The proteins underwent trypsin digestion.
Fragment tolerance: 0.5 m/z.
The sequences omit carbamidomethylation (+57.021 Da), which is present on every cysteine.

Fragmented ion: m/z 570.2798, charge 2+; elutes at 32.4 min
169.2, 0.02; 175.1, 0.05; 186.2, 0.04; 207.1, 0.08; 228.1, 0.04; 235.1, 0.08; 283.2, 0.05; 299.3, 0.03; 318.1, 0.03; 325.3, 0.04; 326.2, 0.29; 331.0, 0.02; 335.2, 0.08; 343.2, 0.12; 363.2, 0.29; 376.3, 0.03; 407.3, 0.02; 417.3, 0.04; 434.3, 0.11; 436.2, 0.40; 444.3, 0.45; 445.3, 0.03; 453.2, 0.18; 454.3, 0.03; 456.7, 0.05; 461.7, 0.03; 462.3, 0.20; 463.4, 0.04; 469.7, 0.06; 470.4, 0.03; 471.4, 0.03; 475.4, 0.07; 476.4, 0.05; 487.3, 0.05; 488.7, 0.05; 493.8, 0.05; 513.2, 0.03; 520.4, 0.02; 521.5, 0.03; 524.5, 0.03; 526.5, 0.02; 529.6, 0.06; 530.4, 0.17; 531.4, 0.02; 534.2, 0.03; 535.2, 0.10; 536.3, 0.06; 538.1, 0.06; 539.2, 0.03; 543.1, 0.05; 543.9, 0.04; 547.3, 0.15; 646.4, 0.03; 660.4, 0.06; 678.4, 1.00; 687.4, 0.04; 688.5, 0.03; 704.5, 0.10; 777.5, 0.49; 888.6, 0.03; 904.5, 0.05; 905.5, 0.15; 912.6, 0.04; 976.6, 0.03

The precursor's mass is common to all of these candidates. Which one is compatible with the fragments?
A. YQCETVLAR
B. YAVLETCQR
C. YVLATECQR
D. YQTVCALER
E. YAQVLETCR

Best fit: E
Compare the matched b and y ions: 4 for A, 7 for B, 5 for C, 4 for D and 14 for E.

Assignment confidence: firm
Fragment assignments: 436.2: y_3; 283.2: y_4^2; 678.4: y_5; 777.5: y_6; 905.5: y_7; 453.2: y_7^2; 976.6: y_8; 235.1: b_2; 363.2: b_3; 462.3: b_4; 704.5: b_6; 318.1: y_2-NH3; 547.3: y_4-H2O; 660.4: y_5-H2O; 888.6: y_7-NH3; 444.3: b_4-H2O; 687.4: b_6-NH3; 207.1: a_2; 434.3: a_4; 463.4: b_4 iso1